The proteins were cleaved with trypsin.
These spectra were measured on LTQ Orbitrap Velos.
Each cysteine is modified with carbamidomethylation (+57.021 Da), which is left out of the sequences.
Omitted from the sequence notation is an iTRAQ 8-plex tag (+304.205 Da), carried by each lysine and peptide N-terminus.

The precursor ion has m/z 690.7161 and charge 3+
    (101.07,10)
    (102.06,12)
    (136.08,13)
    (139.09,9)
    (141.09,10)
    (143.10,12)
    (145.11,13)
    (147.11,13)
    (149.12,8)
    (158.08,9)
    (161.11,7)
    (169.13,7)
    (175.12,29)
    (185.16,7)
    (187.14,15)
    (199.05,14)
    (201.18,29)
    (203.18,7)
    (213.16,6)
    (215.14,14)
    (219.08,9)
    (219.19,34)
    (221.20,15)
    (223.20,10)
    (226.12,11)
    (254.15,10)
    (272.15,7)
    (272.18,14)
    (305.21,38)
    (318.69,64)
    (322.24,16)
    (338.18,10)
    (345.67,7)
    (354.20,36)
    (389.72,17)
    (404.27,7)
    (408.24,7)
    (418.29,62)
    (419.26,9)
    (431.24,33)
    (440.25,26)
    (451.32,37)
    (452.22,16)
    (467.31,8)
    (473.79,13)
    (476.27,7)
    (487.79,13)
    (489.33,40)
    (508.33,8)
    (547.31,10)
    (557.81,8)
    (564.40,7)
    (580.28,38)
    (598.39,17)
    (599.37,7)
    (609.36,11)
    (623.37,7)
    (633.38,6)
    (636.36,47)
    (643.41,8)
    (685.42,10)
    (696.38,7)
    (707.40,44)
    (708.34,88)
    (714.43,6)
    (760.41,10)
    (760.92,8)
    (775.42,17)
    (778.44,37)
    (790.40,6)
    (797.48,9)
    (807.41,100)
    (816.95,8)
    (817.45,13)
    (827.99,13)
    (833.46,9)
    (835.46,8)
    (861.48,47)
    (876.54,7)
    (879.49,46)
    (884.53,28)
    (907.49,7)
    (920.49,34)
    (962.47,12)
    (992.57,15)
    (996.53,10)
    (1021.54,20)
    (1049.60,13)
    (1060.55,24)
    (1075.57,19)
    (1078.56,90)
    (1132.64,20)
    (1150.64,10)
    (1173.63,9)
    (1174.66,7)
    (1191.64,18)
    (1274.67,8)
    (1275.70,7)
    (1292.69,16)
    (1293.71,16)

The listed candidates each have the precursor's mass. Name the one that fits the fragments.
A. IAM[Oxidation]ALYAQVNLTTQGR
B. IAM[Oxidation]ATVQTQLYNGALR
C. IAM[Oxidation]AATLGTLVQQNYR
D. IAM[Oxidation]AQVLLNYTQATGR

IAM[Oxidation]AATLGTLVQQNYR, option C.

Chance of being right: 99%
Peak identities: y6+ 807.41 | y9+ 1078.56 | y5+ 708.34 | b1+ 418.29 | b3+ 636.36 | b6-H2O+ 861.48 | b6+ 879.49 | b4+ 707.40 | b2+ 489.33 | y4+ 580.28 | whole tag 305.21 | b5+ 778.44 | y7+ 920.49 | y1+ 175.12 | y9-H2O+ 1060.55 | y8+ 1021.54 | b9-H2O+ 1132.64 | y10+ 1191.64 | y11+ 1292.69 | y3+ 452.22 | TL-CO internal 187.14 | b7+ 992.57 | TL internal 215.14 | imm Y 136.08 | b8+ 1049.60 | imm Q 101.07 | b9+ 1150.64 | y2+ 338.18 | y10-H2O+ 1173.63 | AM[Oxidation] internal 219.08 | y11-H2O+ 1274.67 | b4-CH4SO+ 643.41 | LV-CO internal 185.16 | LV internal 213.16